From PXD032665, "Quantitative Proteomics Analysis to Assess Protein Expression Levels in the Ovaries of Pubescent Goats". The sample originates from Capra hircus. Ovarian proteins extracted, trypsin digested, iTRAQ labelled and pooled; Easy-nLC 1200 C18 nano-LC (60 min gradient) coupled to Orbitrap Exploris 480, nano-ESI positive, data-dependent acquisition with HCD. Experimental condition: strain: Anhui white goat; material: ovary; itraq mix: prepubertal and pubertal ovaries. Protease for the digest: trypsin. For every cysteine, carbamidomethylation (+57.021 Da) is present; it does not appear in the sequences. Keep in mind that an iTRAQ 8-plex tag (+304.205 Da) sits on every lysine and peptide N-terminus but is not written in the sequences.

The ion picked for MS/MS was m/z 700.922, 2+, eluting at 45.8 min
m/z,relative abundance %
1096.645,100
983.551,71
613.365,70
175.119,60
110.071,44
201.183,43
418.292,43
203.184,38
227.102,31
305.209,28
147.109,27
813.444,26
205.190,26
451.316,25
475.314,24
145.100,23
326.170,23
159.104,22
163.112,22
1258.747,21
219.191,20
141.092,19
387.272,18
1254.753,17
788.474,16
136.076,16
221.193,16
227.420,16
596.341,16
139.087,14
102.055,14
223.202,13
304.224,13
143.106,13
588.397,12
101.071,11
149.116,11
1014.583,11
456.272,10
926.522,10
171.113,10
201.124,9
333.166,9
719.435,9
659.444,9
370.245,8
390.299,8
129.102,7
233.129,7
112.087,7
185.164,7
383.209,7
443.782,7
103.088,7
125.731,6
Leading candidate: LGIAEPEVLR
Estimated probability: 99%
Lower-ranked matches: none
Chemical formula: C56[13C]7H109N16[15N]O18
Calculated monoisotopic mass: 1399.8342 Da
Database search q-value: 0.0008
Protein match: Origin recognition complex subunit 6 (ORC6, A0A452FNJ9)
Position in protein: 13-22
Measured neutral mass: 1399.829 Da
Marked peaks: y1 (175.12), y3 (387.27), y5 (613.37), y7 (813.44), y8 (926.52), y9 (983.55), b1 (418.29), b2 (475.31), b3 (588.40), b4 (659.44), b5 (788.47), b7 (1014.58), y3-NH3 (370.25), y5-NH3 (596.34), a1 (390.30), PEV internal (326.17), E immonium (102.06), R-NH3 immonium (112.09), cleaved tag (305.21)